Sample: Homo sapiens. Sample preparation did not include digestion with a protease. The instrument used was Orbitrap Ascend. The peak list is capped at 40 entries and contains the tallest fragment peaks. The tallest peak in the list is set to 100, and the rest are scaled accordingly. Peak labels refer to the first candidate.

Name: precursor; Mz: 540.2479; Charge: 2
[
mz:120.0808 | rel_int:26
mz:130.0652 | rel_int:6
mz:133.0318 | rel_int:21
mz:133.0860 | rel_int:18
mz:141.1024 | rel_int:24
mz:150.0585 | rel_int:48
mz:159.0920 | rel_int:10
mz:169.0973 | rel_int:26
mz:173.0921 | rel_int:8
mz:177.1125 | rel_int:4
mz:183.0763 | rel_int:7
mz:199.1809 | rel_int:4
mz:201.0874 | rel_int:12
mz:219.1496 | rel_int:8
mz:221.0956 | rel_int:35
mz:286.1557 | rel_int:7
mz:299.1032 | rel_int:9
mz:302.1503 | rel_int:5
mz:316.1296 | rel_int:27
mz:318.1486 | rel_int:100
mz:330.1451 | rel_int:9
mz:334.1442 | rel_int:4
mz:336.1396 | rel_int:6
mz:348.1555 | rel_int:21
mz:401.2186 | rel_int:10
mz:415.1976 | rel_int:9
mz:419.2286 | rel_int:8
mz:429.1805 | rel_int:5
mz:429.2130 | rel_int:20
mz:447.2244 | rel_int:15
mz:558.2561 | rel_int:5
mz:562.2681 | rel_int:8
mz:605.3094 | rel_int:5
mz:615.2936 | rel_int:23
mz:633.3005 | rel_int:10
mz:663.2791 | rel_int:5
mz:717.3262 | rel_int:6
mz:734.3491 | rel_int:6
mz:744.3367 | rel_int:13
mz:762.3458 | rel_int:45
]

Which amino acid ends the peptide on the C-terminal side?
Methionine, symbol M.

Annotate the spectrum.
y1: 150.06
y2: 221.10
y3: 318.15
b2: 201.09
b3: 348.16
b4: 447.22
b5: 633.30
b6: 762.35
y4-H2O: 429.18
b2-H2O: 183.08
b3-H2O: 330.15
b4-H2O: 429.21
b5-H2O: 615.29
b6-H2O: 744.34
a2: 173.09
a4: 419.23
a5: 605.31
a6: 734.35
int PA-CO: 141.10
int PA: 169.10
int VW: 286.16
int WE: 316.13
int VWE: 415.20
int FVWE: 562.27
immonium F: 120.08
immonium W: 159.09

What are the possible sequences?
EAFVWEPAM, secure